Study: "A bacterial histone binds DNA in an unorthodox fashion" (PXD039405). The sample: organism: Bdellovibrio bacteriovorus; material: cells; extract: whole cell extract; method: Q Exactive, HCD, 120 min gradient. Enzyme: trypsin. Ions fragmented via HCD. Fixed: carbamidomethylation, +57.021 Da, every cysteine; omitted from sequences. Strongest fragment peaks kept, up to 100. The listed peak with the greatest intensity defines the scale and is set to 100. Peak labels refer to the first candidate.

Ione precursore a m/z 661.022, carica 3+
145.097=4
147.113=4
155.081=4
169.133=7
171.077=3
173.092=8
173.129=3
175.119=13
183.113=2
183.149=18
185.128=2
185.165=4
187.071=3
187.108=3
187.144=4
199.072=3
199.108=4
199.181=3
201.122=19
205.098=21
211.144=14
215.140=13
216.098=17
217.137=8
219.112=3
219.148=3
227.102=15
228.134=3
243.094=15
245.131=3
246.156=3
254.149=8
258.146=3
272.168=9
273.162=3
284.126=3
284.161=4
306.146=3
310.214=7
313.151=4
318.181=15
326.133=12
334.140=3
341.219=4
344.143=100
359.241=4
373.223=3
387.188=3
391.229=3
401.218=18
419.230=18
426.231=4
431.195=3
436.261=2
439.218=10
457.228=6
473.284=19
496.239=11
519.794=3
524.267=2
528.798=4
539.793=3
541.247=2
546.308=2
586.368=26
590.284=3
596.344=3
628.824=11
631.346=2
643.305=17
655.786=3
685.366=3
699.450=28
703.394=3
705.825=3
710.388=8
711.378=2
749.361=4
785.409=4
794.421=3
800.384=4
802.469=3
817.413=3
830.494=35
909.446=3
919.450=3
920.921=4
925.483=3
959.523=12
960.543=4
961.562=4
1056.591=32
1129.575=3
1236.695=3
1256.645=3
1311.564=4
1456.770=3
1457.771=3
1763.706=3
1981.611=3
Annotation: 175.12: y1+ +R, 246.16: y2+ +A, 359.24: y3+ +L, 473.28: y4+ +N, 586.37: y5+ +L, 699.45: y6+ +L, 830.49: y7+ +M, 959.52: y8+ +E, 1056.59: y9+ +P, 528.80: y9++, 1456.77: y13+, 216.10: b2+ +TN, 313.15: b3+ +P, 426.23: b4+ +I, 925.48: b9+, 519.79: y9-H2O++, 199.07: b2-NH3+, 310.21: internal-PIV, 341.22: internal-LLN, 596.34: internal-PIVTAN, 1457.77: y13+ iso1
Candidates, best first:
1) TNPIVTANNPEMLLNLAR 0.99
Modified residues: none; Elemental formula: C85H145N25O27S; Share of listed intensity explained: 29%; Source protein: Transcriptional regulator (B9G79_13570, A0A1Z3NAM7); Position in protein: 215-232; Neutral mass: 1980.044 Da